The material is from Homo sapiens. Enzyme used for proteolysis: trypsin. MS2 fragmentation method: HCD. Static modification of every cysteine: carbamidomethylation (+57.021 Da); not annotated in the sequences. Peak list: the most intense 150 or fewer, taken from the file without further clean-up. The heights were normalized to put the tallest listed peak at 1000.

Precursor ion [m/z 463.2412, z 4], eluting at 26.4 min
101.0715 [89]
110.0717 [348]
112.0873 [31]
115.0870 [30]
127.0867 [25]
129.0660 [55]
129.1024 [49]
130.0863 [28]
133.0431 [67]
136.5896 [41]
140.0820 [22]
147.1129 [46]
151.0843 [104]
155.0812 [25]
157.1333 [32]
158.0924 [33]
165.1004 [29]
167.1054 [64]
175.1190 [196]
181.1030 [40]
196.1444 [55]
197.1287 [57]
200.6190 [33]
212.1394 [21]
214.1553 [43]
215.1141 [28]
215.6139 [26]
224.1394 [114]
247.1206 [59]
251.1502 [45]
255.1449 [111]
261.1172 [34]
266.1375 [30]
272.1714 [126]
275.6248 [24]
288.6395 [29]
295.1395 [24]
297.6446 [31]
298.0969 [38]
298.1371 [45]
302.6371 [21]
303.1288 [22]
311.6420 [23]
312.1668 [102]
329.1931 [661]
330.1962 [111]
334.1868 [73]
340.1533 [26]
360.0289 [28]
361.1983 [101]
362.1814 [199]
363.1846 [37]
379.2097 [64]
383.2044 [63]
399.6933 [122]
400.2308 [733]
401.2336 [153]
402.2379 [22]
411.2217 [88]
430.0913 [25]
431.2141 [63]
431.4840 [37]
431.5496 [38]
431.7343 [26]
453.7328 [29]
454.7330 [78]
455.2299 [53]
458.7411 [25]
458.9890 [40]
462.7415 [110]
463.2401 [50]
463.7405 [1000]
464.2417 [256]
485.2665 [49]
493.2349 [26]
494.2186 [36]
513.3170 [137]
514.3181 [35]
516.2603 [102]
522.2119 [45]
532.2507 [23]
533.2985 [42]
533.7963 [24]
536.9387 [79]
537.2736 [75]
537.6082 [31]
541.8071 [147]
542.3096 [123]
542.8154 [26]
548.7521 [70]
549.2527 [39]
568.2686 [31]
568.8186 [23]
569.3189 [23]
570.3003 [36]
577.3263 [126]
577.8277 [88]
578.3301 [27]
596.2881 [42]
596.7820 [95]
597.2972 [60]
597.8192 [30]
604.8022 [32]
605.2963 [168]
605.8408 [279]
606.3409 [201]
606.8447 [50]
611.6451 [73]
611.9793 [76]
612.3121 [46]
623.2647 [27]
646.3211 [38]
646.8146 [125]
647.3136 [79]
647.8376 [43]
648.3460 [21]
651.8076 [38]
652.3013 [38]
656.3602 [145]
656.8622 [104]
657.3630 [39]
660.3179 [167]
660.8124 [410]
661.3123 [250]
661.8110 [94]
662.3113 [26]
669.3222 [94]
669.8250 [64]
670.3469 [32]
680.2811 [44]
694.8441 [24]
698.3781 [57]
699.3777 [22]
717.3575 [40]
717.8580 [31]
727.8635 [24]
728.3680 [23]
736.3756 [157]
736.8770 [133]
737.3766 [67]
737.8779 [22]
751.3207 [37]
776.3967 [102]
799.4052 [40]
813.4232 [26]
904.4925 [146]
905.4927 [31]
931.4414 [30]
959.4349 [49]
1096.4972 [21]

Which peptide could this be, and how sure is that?
QLHCTGALRDGQLAGPR
Confidence: high

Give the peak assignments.
400.2308 y4, 329.1931 y3, 660.8124 b12-NH3++, 110.0717 immonium H, 605.8408 y12++, 661.3123 b12-NH3++ iso1, 606.3409 y12++ iso1, 362.1814 b3-NH3, 175.1190 y1, 605.2963 b11++, 660.3179 b12-H2O++, 736.3756 y14++, 401.2336 y4 iso1, 541.8071 y10++, 656.3602 y13++, 513.3170 y5, 736.8770 y14++ iso1, 272.1714 y2, 577.3263 y11++, 542.3096 y10++ iso1, 224.1394 b2-H2O, 255.1449 y2-NH3, 330.1962 y3 iso1, 656.8622 y13++ iso1, 312.1668 y3-NH3, 361.1983 b3-H2O, 596.7820 b11-NH3++, 669.3222 b12++, 661.8110 b12-NH3++ iso2, 101.0715 a1, 577.8277 y11++ iso1, 536.9387 y15+++, 537.2736 y15+++ iso1, 737.3766 y14++ iso2, 133.0431 immonium C(cam), 379.2097 b3, 669.8250 b12++ iso1, 383.2044 y4-NH3, 129.0660 int(GA), 606.8447 y12++ iso2, 463.2401 precursor++++, 485.2665 y9++, 522.2119 b4-NH3, 251.1502 int(LH), 680.2811 b6-NH3, 214.1553 a2, 596.2881 b11-H2O++, 533.2985 y10-NH3++, 136.5896 y2++, 181.1030 b3-H2O++, 458.9890 precursor-NH3++++, 717.3575 b13-NH3++, 657.3630 y13++ iso2, 298.0969 int(HC), 751.3207 b7-NH3, 363.1846 b3-NH3 iso1, 514.3181 y5 iso1, 261.1172 b4-H2O++, 200.6190 y4++, 158.0924 y1-NH3, 537.6082 y15+++ iso2, 717.8580 b13-NH3++ iso1, 112.0873 immonium R-NH3, 568.2686 b10-NH3++, 165.1004 y3++, 578.3301 y11++ iso2, 623.2647 b5-NH3, 542.8154 y10++ iso2, 662.3113 b12-NH3++ iso3, 813.4232 y8, 340.1533 b6-H2O++, 458.7411 precursor-H2O++++, 127.0867 int(GP-CO), 155.0812 int(GP), 727.8635 y14-NH3++, 533.7963 y10-NH3++ iso1, 311.6420 b5-H2O++, 568.8186 y11-NH3++, 728.3680 y14-NH3++ iso1, 569.3189 y11-NH3++ iso1, 737.8779 y14++ iso3, 402.2379 y4 iso2